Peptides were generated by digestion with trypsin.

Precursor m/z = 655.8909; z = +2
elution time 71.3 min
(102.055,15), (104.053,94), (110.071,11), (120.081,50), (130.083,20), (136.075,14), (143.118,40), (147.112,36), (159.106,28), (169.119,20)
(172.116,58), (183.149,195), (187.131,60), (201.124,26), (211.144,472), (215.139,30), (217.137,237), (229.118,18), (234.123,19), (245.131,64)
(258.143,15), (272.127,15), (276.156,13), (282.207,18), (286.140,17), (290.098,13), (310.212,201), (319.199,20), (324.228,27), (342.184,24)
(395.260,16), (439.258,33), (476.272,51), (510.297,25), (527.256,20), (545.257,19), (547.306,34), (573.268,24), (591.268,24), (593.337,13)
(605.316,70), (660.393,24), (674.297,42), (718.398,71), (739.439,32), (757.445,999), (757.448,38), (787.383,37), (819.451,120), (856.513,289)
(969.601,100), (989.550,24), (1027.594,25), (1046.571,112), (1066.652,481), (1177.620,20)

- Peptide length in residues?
  Number of residues: 12.

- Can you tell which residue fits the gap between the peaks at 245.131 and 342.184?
  The spacing comes out at 97.053. That corresponds to proline (P), residue mass 97.053.

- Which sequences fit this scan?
  MLPLVPLLDATK, probability 0.99

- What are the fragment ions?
  m/z 147.112: y1+
m/z 319.199: y3+
m/z 547.306: y5+
m/z 660.393: y6+
m/z 757.445: y7+
m/z 856.513: y8+
m/z 969.601: y9+
m/z 1066.652: y10+
m/z 245.131: b2+
m/z 342.184: b3+
m/z 739.439: y7-H2O+
m/z 217.137: a2+
m/z 183.149: internal LP-CO
m/z 201.124: internal LD-CO
m/z 211.144: internal LP
m/z 229.118: internal LD
m/z 310.212: internal PLV
m/z 324.228: internal LPL
m/z 439.258: internal PLLD
m/z 104.053: imm M